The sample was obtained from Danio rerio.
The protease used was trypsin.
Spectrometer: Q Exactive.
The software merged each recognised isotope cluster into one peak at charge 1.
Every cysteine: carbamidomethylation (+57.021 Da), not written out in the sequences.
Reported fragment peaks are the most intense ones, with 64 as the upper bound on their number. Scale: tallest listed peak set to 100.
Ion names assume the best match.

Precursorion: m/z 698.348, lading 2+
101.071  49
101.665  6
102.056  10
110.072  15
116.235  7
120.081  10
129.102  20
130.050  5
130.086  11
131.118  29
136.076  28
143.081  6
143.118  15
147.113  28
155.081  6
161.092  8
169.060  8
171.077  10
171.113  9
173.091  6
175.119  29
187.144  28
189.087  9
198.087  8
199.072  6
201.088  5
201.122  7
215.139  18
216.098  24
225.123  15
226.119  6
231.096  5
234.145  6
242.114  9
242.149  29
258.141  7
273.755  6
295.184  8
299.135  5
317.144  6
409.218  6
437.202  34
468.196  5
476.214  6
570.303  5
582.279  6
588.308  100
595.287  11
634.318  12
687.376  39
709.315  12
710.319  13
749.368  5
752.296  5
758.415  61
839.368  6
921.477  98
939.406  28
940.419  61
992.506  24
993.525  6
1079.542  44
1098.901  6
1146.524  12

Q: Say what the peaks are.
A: 101.07 imm Q; 136.08 imm Y; 143.12 int AV-CO; 161.09 a2; 171.08 b2-H2O; 171.11 int AV; 175.12 y1; 189.09 b2; 198.09 int SQ-H2O; 216.10 int SQ; 226.12 int PAG; 299.14 b3-H2O; 317.14 b3; 570.30 y6-H2O; 588.31 y6; 687.38 y7; 709.32 b7; 758.42 y8; 921.48 y9; 992.51 y10; 1079.54 y11

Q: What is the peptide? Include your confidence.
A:
1. TSQSAYAVPAGSTR	0.99

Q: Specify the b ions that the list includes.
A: b2, b3 and b7.

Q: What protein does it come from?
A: Keratin 4 (krt4, F1QK60), residues 19 to 32.

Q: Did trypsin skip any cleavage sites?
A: Missed sites: 0.